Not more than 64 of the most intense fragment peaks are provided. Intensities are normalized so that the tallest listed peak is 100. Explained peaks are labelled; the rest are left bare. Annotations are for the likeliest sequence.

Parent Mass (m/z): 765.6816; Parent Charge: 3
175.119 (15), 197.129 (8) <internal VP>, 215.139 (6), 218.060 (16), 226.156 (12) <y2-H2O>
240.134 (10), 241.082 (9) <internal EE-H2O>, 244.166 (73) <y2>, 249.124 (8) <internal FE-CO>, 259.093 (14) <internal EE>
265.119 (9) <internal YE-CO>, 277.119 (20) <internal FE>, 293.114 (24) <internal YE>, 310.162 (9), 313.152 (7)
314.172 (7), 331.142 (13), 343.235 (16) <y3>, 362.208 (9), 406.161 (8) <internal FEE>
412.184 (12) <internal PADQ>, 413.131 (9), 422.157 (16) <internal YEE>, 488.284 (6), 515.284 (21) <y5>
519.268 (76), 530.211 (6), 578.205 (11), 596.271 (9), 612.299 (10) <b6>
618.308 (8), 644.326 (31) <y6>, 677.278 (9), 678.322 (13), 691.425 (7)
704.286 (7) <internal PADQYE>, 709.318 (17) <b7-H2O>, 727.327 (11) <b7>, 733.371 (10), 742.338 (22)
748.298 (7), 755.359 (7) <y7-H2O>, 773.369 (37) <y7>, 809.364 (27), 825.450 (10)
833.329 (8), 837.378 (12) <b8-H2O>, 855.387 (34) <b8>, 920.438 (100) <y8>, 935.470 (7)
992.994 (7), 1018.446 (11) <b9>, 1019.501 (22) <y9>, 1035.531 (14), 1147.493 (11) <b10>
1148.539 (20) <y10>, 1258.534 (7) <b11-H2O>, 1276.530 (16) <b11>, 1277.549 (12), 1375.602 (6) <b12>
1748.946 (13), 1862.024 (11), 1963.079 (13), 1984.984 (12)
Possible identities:
  [Acetyl]-ASDKPADQYEEVFEEGDVPK | 99%
Modifications: acetylation on the N-terminus | Calculated mass: 2294.0227 Da | Precursor error: +0.1 ppm | Cleavages seen: 12 of 19 | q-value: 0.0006 | Species: Sordaria macrospora | Order not shown by the fragments: A1-A6, G16-D17, P19-K20

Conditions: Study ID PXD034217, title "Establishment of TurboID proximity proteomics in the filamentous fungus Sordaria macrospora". Sampled organism(s): Sordaria macrospora. Recorded for this sample: material: mycelium; medium: Sordaria Westergaard's medium with 50 nM biotin and 40 mg/L arginine; time: 4 days growth; treatment: biotin boost 10 µM, 30 min; extract: biotin affinity purification (Strep-Tactin). Protease for the digest: trypsin. Recorded on Q Exactive HF. Charge deconvolution was applied to those fragments whose charge was readable.